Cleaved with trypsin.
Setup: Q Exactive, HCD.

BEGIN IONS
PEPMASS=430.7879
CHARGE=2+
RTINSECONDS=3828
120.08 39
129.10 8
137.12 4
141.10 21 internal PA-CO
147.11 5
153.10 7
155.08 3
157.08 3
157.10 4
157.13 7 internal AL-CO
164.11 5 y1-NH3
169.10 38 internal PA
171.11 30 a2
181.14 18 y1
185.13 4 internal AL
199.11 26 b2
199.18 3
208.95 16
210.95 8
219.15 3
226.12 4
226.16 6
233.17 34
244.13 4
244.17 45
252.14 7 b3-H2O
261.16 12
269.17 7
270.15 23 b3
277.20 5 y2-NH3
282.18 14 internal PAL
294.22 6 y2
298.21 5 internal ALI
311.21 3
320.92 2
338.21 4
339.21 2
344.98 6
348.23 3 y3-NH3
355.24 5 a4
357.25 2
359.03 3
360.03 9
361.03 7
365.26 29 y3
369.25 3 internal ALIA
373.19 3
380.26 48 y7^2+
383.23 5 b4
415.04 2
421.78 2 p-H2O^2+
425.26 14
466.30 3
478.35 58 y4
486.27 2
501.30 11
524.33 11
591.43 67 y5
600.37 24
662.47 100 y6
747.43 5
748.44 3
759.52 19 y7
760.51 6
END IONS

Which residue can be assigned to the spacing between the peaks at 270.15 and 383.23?
For a gap of 113.08, the match is leucine or isoleucine (L/I), with residue mass 113.08.

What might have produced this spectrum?
TPALIALR[+6.0201] (99%)

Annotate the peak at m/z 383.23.
Peak m/z 383.23 -> b4: the first 4 residues (TPAL), charge 1+.

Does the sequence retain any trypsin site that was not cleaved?
It has none.